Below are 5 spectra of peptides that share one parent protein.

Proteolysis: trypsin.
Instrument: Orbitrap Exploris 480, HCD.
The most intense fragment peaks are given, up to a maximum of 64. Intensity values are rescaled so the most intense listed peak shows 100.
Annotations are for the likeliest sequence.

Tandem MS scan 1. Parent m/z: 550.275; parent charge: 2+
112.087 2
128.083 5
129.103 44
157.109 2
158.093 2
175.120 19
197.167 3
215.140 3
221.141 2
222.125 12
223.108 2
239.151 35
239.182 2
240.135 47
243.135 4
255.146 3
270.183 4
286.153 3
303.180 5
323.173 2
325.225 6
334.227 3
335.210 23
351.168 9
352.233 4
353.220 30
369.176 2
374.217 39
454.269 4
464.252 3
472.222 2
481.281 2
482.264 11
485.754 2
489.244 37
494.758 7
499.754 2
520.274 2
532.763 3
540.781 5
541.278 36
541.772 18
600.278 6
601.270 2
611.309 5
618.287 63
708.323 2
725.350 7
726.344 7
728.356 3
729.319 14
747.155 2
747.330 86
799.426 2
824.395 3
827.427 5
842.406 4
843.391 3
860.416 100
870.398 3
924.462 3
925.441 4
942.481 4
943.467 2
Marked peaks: 112.087 -> Imm-R-NH3, 157.109 -> y1-H2O, 158.093 -> y1-NH3, 175.120 -> y1, 215.140 -> LE-CO internal, 222.125 -> b2-H2O, 223.108 -> b2-NH3, 240.135 -> b2, 243.135 -> LE internal, 286.153 -> y2-NH3, 303.180 -> y2, 325.225 -> a3, 335.210 -> b3-H2O, 353.220 -> b3, 374.217 -> y3, 454.269 -> a4, 464.252 -> b4-H2O, 472.222 -> y4-NH3, 482.264 -> b4, 485.754 -> y8-H2O^2, 489.244 -> y4, 494.758 -> y8^2, 600.278 -> y5-H2O, 611.309 -> b5, 618.287 -> y5, 708.323 -> b6-H2O, 729.319 -> y6-H2O, 747.330 -> y6, 842.406 -> y7-H2O, 843.391 -> y7-NH3, 860.416 -> y7
Proposed sequence: [Gln->pyro-Glu]-QKLEEDAQR
Reliability: 0.99
Alternative assignments: none in contention

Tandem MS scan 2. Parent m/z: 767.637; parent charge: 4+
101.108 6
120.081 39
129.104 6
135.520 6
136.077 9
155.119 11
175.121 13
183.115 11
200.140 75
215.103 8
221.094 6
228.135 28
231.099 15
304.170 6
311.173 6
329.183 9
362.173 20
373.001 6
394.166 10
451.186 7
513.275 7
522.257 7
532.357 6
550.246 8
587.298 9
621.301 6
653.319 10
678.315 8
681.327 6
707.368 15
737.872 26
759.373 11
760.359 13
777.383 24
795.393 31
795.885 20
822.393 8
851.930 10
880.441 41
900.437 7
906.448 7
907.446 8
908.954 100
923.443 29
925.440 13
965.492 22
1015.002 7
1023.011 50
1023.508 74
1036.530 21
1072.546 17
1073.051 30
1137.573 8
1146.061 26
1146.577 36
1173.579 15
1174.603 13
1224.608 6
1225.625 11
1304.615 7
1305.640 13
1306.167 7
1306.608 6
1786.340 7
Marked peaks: 101.108 -> Imm-K, 120.081 -> Imm-F, 136.077 -> Imm-Y, 175.121 -> y1, 200.140 -> a2, 215.103 -> VD internal, 221.094 -> YG internal, 228.135 -> b2, 231.099 -> TE internal, 304.170 -> GVF internal, 311.173 -> b3-H2O, 329.183 -> b3, 362.173 -> FVD internal, 394.166 -> TEY internal, 451.186 -> TEYG internal, 587.298 -> y9^2, 678.315 -> b6, 707.368 -> y5, 737.872 -> y12^2, 759.373 -> b7-H2O, 760.359 -> b7-NH3, 777.383 -> b7, 795.393 -> y13^2, 822.393 -> y6, 851.930 -> y14^2, 880.441 -> y15^2, 900.437 -> y16-NH3^2, 906.448 -> b8-H2O, 907.446 -> b8-H2O isotope, 908.954 -> y16^2, 923.443 -> y7, 965.492 -> y17^2, 1023.011 -> y18^2, 1023.508 -> b9, 1036.530 -> y8, 1072.546 -> y19^2, 1073.051 -> b20^2, 1137.573 -> y20-NH3^2, 1146.061 -> y20^2, 1173.579 -> y9, 1304.615 -> y10, 1305.640 -> y23^2
Proposed sequence: NITEYGVFVDLGGLDGLMHITDMSWKR
Reliability: 0.99
Alternative assignments: none in contention

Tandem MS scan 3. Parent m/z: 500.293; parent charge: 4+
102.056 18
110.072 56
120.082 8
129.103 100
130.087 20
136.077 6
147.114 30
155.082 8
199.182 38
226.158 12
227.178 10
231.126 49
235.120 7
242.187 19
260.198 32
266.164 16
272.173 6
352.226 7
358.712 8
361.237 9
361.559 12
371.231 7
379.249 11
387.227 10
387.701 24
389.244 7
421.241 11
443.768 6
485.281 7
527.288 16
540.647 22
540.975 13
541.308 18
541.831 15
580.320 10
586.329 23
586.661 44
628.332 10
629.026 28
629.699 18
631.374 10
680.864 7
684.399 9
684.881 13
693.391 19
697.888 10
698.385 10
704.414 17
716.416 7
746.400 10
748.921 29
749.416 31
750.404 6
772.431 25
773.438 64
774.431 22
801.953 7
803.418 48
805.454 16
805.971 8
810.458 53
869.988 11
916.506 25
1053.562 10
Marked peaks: 102.056 -> Imm-E, 110.072 -> Imm-H, 129.103 -> y1-H2O, 130.087 -> y1-NH3, 147.114 -> y1, 226.158 -> PK internal, 235.120 -> HP internal, 242.187 -> b2, 260.198 -> y2, 266.164 -> KH internal, 358.712 -> b6-NH3^2, 361.237 -> b3-H2O, 361.559 -> b9^3, 371.231 -> y3-H2O, 379.249 -> b3, 389.244 -> y3, 527.288 -> y9^2, 540.647 -> y14^3, 541.831 -> b9^2, 580.320 -> b15^3, 586.329 -> y15^3, 586.661 -> y15^3 isotope, 629.026 -> y16^3, 631.374 -> y5, 684.399 -> b12^2, 697.888 -> y12^2, 698.385 -> y12^2 isotope, 704.414 -> PKELVH internal, 716.416 -> b6-NH3, 746.400 -> y6, 748.921 -> b13^2, 749.416 -> b13^2 isotope, 801.953 -> y14-NH3^2, 803.418 -> y7, 805.454 -> b14^2, 810.458 -> y14^2, 869.988 -> b15^2, 916.506 -> y8, 1053.562 -> y9
Proposed sequence: IKHPKELVHLGDELELK
Reliability: 0.99
Alternative assignments: none in contention

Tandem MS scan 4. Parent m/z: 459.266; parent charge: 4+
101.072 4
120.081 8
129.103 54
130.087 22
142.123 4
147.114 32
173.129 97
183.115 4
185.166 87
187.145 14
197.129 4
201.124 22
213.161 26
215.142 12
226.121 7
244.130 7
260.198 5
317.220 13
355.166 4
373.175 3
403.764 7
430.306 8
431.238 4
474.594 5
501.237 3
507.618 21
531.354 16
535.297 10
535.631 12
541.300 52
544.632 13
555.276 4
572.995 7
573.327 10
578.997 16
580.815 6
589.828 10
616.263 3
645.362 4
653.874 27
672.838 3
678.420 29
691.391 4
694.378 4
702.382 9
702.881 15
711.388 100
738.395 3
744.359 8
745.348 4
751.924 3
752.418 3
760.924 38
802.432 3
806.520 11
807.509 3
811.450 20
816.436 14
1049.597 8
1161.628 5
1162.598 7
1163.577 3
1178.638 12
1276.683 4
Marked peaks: 120.081 -> Imm-F, 129.103 -> y1-H2O, 130.087 -> y1-NH3, 147.114 -> y1, 173.129 -> TV-CO internal, 183.115 -> TV-H2O internal, 185.166 -> a2, 187.145 -> LT-CO internal, 197.129 -> LT-H2O internal, 201.124 -> TV internal, 213.161 -> b2, 215.142 -> LT internal, 244.130 -> DK internal, 260.198 -> y2, 317.220 -> y3, 373.175 -> DKE internal, 403.764 -> y7^2, 430.306 -> y4, 474.594 -> y12^3, 501.237 -> KENE internal, 507.618 -> y13^3, 531.354 -> y5, 541.300 -> y14^3, 578.997 -> y15^3, 580.815 -> y10-H2O^2, 589.828 -> y10^2, 645.362 -> y11-NH3^2, 653.874 -> y11^2, 678.420 -> y6, 702.382 -> y12-H2O^2, 702.881 -> b12^2, 711.388 -> y12^2, 751.924 -> y13-H2O^2, 752.418 -> y13-NH3^2, 760.924 -> y13^2, 802.432 -> y14-H2O^2, 806.520 -> y7, 811.450 -> y14^2, 1049.597 -> y9, 1161.628 -> y10-NH3, 1178.638 -> y10
Proposed sequence: VLTVDKENEKFTLGIK
Reliability: 0.99
Alternative assignments: none in contention

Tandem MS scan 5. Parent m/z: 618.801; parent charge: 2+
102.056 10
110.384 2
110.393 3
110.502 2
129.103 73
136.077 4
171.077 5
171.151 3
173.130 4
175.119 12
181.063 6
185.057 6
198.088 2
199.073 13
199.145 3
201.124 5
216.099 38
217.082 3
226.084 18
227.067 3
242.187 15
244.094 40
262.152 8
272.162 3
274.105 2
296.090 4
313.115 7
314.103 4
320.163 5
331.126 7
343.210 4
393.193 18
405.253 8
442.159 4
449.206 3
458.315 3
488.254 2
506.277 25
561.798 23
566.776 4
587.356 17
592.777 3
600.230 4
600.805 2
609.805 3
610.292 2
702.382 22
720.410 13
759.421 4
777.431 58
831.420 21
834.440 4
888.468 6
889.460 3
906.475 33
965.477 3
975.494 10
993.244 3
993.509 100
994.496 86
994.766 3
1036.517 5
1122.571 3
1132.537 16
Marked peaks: 102.056 -> Imm-E, 175.119 -> y1, 199.073 -> ES-H2O internal, 216.099 -> a2, 217.082 -> ES internal, 226.084 -> b2-H2O, 227.067 -> b2-NH3, 244.094 -> b2, 262.152 -> y2, 272.162 -> GTI internal, 274.105 -> SEG internal, 313.115 -> b3-H2O, 314.103 -> b3-NH3, 331.126 -> b3, 393.193 -> y3, 442.159 -> b4-H2O, 488.254 -> y9-H2O^2, 506.277 -> y4, 600.230 -> b6-H2O, 610.292 -> p-NH3^2, 720.410 -> y6, 759.421 -> y7-H2O, 777.431 -> y7, 888.468 -> y8-H2O, 906.475 -> y8, 975.494 -> y9-H2O, 993.509 -> y9
Proposed sequence: NESEGTIIMSR
Reliability: 0.99
Alternative assignments: none in contention

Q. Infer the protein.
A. Small ribosomal subunit protein bS1 (C3Y92_01540, A0A4P6HG13, Solidesulfovibrio carbinolicus).

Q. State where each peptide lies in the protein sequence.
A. NESEGTIIMSR (92-102), NITEYGVFVDLGGLDGLMHITDMSWKR (217-243), IKHPKELVHLGDELELK (244-260), VLTVDKENEKFTLGIK (435-450), QKLEEDAQR (568-576).

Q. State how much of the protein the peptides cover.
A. The coverage comes to 80 of 576 residues, or 14%.